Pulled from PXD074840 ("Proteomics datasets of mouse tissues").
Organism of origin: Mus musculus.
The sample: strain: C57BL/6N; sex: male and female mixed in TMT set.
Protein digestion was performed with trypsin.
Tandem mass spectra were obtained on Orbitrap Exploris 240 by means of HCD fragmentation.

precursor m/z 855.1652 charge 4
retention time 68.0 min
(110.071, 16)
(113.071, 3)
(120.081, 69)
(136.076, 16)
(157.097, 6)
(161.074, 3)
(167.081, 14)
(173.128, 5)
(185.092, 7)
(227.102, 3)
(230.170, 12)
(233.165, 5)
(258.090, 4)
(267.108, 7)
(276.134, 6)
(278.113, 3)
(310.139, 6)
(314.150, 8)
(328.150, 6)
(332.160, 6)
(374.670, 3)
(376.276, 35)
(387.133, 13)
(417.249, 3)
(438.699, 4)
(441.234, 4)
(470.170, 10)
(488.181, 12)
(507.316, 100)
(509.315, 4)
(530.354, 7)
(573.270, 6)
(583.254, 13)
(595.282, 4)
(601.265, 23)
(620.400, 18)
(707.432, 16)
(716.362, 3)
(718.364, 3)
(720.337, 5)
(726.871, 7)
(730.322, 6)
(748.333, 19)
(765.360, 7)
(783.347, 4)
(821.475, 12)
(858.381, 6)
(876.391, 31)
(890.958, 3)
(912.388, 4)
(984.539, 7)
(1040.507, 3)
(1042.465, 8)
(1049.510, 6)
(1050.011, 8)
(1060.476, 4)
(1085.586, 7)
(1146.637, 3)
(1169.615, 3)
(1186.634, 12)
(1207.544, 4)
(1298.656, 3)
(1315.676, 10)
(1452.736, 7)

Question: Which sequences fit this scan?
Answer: C[+57.0215]PETLFQPSFIGMESAGIHETTYNSIMK[+229.1629] (prob. 99%)

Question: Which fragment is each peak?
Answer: 507.316 y2, 120.081 Imm-F, 376.276 y1, 876.391 b7, 601.265 b5, 748.333 b6, 620.400 y3, 707.432 y4, 110.071 Imm-H, 136.076 Imm-Y, 167.081 PS-H2O internal, 583.254 b5-H2O, 387.133 b3, 488.181 b4, 821.475 y5, 230.170 cleaved tag, 1186.634 y8, 1315.676 y9, 470.170 b4-H2O, 1042.465 b9-H2O, 1050.011 y17++ iso1, 314.150 PSF-H2O internal, 267.108 HE internal, 984.539 y6, 185.092 PS internal, 1452.736 y10, 726.871 y10++, 1085.586 y7, 858.381 b7-H2O, 310.139 PET-H2O internal, 328.150 PET internal, 276.134 FQ internal, 573.270 a5, 1049.510 y17++, 157.097 PS-CO internal, 332.160 PSF internal, 730.322 b6-H2O, 720.337 a6, 258.090 b2, 1060.476 b9, 1207.544 b10, 441.234 PETL internal, 890.958 y14++, 718.364 y10-NH3++, 1169.615 y8-NH3, 278.113 YN internal, 716.362 PETLFQ internal, 227.102 PE internal, 1040.507 y17-H2O++, 1298.656 y9-NH3

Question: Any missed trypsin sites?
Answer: Zero.